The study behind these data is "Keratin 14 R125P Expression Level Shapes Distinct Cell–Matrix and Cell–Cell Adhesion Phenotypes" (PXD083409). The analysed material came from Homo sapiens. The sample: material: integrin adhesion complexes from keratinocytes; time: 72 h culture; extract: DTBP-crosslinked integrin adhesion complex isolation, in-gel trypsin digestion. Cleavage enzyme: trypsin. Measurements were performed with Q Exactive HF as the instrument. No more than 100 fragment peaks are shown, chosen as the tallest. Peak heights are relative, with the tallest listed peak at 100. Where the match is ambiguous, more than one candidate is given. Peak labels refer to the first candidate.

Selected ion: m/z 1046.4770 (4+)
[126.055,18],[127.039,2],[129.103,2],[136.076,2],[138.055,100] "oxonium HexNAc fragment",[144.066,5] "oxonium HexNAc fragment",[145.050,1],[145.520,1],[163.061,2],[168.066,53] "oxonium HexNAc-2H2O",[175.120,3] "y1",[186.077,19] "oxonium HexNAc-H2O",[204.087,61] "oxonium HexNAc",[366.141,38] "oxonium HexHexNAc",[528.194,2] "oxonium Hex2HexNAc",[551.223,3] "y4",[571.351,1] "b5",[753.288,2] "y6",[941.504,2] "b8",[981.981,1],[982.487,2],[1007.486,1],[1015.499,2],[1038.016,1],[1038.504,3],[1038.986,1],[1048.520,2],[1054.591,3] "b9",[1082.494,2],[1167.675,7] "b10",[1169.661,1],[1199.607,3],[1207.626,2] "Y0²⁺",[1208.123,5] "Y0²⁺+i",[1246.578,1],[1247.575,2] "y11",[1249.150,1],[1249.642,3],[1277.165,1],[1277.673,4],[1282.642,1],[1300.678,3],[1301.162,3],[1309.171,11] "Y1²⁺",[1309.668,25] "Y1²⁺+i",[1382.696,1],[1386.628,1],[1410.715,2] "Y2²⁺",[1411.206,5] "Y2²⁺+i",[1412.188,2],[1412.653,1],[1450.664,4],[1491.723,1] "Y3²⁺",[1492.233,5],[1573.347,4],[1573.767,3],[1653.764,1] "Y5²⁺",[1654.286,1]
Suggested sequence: KIESINQQLLPLGNISDNM[+15.9949]DR with an N-glycan of about 1769 Da, composition not settled, fairly confident, 90%
Measured neutral mass: 4181.879 Da